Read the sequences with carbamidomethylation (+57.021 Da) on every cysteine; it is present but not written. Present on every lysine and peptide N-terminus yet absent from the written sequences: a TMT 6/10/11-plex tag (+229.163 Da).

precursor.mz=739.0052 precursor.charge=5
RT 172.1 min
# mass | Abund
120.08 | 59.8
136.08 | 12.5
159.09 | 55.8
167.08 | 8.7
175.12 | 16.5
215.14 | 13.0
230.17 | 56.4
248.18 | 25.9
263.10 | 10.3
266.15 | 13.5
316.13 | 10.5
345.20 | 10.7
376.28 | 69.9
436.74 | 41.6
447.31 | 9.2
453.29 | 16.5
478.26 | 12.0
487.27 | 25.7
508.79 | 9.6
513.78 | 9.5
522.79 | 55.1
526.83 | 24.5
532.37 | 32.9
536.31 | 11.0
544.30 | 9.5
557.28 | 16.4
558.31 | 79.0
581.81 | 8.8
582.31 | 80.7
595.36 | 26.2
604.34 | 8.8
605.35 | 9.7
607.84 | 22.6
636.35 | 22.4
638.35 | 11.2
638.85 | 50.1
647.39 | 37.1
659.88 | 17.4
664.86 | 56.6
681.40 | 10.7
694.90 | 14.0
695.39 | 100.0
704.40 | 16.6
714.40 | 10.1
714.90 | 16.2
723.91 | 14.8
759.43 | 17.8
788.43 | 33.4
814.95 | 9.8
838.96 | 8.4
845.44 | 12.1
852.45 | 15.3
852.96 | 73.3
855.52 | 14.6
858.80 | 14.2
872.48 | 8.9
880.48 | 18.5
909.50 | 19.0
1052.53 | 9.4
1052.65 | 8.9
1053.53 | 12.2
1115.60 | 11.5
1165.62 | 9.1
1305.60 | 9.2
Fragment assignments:
376.28  y1
453.29  y4^2+
1052.65  y5
526.83  y5^2+
595.36  y6^2+
659.88  y7^2+
723.91  y8^2+
759.43  y9^2+
880.48  y11^2+
582.31  b7^2+
638.85  b8^2+
695.39  b9^2+
788.43  b10^2+
852.96  b11^2+
909.50  b12^2+
714.90  y8-H2O^2+
814.95  y10-NH3^2+
316.13  WE internal
120.08  immonium F
159.09  immonium W
230.17  whole tag
Top candidate: SMGGKEDLIWELLNQAQEHFGKDK as its M+1 isotope
P(correct): 0.60
Runners-up: SMGGKEDLIWELLN(+0.98)QAQEHFGKDK, probability 0.15; SMGGKEDLIWELLNQ(+0.98)AQEHFGKDK, probability 0.10; something else, probability 0.15
Species: Homo sapiens | Neutral mass: 3689.990 Da (M+1 peak)

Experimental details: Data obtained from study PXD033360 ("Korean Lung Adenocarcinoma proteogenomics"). Organism(s): Homo sapiens. The proteins had been digested by trypsin. Instrument and fragmentation method: Q Exactive, HCD.